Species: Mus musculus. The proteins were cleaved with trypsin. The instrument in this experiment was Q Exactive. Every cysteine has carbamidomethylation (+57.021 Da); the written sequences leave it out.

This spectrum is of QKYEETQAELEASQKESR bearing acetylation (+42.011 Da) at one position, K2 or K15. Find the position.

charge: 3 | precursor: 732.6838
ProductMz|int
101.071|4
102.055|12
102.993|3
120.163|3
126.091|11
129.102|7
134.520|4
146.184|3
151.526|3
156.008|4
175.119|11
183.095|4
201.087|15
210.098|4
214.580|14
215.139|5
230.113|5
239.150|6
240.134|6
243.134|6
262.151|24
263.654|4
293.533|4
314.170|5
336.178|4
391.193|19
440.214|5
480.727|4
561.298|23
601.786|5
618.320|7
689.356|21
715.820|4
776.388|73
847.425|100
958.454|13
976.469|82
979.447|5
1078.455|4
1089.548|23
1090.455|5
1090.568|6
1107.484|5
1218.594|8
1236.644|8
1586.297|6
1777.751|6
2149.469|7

Agreement with y6 at 776.388, y7 at 847.425 and y8 at 976.469 is found for K15 but not for K2. The site is K15, and the peptide is written QKYEETQAELEASQK(ac)ESR.

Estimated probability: 99%
Labelled peaks:
mz,ion
847.425,y7
976.469,y8
776.388,y6
262.151,y2
561.298,y4
1089.548,y9
689.356,y5
391.193,y3
201.087,internal AE
958.454,y8-H2O
102.055,imm(E)
175.119,y1
126.091,imm(K(ac)-NH3)
1218.594,y10
239.150,b2-H2O
243.134,internal EL
240.134,b2-NH3
215.139,internal EL-CO
230.113,internal TQ
1107.484,b9
314.170,internal AEL
601.786,b10-H2O^2
480.727,b8-H2O^2
336.178,y5-H2O^2
101.071,a1